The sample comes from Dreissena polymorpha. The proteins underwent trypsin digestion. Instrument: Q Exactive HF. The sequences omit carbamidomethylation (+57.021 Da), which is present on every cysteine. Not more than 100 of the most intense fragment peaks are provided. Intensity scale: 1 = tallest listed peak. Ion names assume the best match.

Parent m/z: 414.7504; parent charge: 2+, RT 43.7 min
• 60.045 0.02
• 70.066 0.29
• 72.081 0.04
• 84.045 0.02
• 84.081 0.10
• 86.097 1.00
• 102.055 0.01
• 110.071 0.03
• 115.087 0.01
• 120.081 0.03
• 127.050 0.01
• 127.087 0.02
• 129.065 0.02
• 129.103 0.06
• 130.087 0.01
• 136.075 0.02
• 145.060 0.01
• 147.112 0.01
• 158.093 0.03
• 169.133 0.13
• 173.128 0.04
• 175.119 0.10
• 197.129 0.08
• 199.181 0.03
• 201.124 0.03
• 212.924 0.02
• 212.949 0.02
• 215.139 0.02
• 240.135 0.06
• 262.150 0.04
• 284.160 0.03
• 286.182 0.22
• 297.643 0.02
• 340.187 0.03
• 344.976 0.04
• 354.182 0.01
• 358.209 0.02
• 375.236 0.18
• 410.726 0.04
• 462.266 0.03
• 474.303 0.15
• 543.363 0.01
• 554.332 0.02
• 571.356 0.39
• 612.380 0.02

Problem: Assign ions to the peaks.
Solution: 175.119 (y1 +R); 375.236 (y3 +SI); 474.303 (y4 +V); 571.356 (y5 +P); 286.182 (y5²⁺); 145.060 (b2 +GS); 158.093 (y1-NH3); 358.209 (y3-NH3); 554.332 (y5-NH3); 127.050 (b2-H2O); 240.135 (b3-H2O); 169.133 (internal-PV-CO); 173.128 (internal-SL-CO); 197.129 (internal-PV); 201.124 (internal-SL); 284.160 (internal-PVS); 60.045 (S immonium); 70.066 (P immonium); 72.081 (V immonium); 86.097 (L/I immonium)

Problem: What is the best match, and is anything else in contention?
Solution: GSLPVSIR (confidence 0.98)

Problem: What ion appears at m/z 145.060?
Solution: m/z 145.060 is labelled b2, which refers to the first 2 residues (GS), charge 1+.